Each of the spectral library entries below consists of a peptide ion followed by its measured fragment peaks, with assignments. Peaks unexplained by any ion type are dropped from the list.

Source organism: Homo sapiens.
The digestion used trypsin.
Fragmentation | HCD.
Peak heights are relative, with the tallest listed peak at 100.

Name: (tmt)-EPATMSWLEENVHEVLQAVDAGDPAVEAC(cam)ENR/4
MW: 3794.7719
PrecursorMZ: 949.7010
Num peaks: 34
110.071 28 immonium H
141.102 18 int PA-CO
159.092 53 immonium W
169.097 26 int PA
175.119 10 y1
230.171 8 cleaved tag
244.093 8 int EN
267.109 11 int HE
274.119 17 int SW
289.161 12 y2
359.213 19 b1
366.177 11 int VHE
523.241 18 y9^2
578.237 10 y4
628.351 15 b4
649.271 29 y5
759.393 13 b5
778.314 35 y6
828.412 11 b6-H2O
846.424 22 b6
941.947 69 b14^2
991.481 60 b15^2
1032.502 15 b7
1045.473 100 y9
1048.022 29 b16^2
1112.050 25 b17^2
1145.581 8 b8
1147.570 12 b18^2
1217.529 17 y11
1274.635 8 b9
1288.558 9 y12
1403.581 12 y13
1517.719 10 b11
1616.783 20 b12
Posterior probability: 99%

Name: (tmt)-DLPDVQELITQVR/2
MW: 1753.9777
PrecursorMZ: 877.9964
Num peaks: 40
158.093 4 y1-NH3
175.119 28 y1
213.087 7 int PD
228.135 5 int VQ
230.113 7 int TQ
230.170 22 cleaved tag
257.161 5 y2-NH3
258.109 5 int QE
274.187 4 y2
312.155 5 int PDV
329.183 3 int TQV
345.198 100 b1
385.220 11 y3-NH3
402.246 4 y3
430.287 29 a2
440.215 5 int PDVQ
458.282 36 b2
486.267 3 y4-NH3
503.294 6 y4
555.334 4 b3
569.257 7 int PDVQE
616.379 5 y5
670.361 48 b4
682.341 8 int PDVQEL
729.462 15 y6
769.430 17 b5
858.504 7 y7
868.992 7 precursor-H2O^2
897.490 12 b6
986.564 13 y8
1009.504 2 b7-NH3
1026.532 25 b7
1085.632 46 y9
1139.615 16 b8
1183.636 4 y10-NH3
1200.661 11 y10
1252.699 7 b9
1297.712 73 y11
1353.751 3 b10
1410.797 35 y12
Posterior probability: 99%